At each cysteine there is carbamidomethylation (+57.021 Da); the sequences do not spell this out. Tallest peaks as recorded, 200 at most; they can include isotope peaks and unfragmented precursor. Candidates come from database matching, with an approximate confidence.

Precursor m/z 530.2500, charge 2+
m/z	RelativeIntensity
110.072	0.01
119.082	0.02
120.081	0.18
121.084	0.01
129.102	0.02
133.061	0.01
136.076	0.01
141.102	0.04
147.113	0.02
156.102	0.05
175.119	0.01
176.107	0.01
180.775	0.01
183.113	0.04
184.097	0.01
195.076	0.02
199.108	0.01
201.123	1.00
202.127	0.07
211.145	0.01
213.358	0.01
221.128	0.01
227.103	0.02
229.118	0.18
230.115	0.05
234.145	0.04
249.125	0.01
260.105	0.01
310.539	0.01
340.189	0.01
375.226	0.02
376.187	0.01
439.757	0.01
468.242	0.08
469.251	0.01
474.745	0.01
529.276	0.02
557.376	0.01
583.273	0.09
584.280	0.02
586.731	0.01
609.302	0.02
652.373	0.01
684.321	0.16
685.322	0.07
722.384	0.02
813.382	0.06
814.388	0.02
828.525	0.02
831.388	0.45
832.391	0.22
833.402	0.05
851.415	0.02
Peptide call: DIFTDSFSK - 0.90
Mods: none
Chemical formula: C48H70N10O17
Theoretical neutral mass: 1058.4920 Da
Cleavages seen: 6 of 8
Species: Homo sapiens
Neutral mass: 1058.485 Da
Peak labels: y1 (147.113), y2 (234.145), y4 (468.242), y5 (583.273), y6 (684.321), y7 (831.388), b2 (229.118), b3 (376.187), y1-H2O (129.102), y7-H2O (813.382), a2 (201.123), internal-FT-CO (221.128), internal-FT (249.125), imm F (120.081), imm F 13C (121.084), a2 13C (202.127), y5 13C (584.280), y6 13C (685.322), y7-H2O 13C (814.388), y7 13C (832.391), y7 13C2 (833.402)

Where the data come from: organism=Homo sapiens. Proteins were subjected to digestion with trypsin. Fragmentation type: HCD.